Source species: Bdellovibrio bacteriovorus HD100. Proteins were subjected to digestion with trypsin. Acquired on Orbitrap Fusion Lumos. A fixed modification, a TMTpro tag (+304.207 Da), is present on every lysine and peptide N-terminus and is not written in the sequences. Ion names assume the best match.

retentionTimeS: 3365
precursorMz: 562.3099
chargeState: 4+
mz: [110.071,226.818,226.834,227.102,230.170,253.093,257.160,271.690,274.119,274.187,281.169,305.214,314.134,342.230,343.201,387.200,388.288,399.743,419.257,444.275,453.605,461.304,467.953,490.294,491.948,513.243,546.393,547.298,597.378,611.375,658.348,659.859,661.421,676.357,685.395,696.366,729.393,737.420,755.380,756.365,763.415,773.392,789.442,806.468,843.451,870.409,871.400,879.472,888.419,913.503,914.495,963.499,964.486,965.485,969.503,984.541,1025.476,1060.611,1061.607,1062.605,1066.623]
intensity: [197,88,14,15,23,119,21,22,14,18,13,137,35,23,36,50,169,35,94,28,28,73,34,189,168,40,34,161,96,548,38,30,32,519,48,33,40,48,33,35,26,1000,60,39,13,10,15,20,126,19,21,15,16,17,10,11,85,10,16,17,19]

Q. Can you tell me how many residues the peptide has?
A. 14 residues long.

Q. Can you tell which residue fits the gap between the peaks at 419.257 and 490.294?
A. Peak-to-peak difference 71.037; matches alanine (A), residue mass 71.037.

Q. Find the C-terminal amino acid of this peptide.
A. Arginine (R).

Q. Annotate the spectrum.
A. {"y2": 274.187, "y4": 547.298, "y6": 773.392, "y6^2": 387.200, "y7": 888.419, "y8": 1025.476, "y8^2": 513.243, "y9^2": 729.393, "y11^2": 843.451, "b1": 419.257, "b2": 490.294, "b4": 676.357, "b5": 789.442, "b6^2": 611.375, "b7^3": 453.605, "b8^2": 737.420, "b8^3": 491.948, "b12^3": 658.348, "y2-NH3": 257.160, "y6-H2O": 755.380, "y6-NH3": 756.365, "y7-H2O": 870.409, "y7-NH3": 871.400, "int(PE)": 227.102, "int(HD)": 253.093, "int(SW)": 274.119, "int(PES)": 314.134, "int(IK)": 546.393, "int(DIK)": 661.421, "int(KHD)": 685.395, "immonium H": 110.071, "tag ion": 305.214}

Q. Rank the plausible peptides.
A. {"NAADIKHDPESWVR": "99%"}

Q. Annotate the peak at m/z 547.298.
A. At m/z 547.298 the ion is y4, which denotes the last 4 residues (SWVR), charge 1+.

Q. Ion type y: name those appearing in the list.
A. y2, y4, y6, y7, y8, y9 and y11.

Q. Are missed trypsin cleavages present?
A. 1 missed: after K6.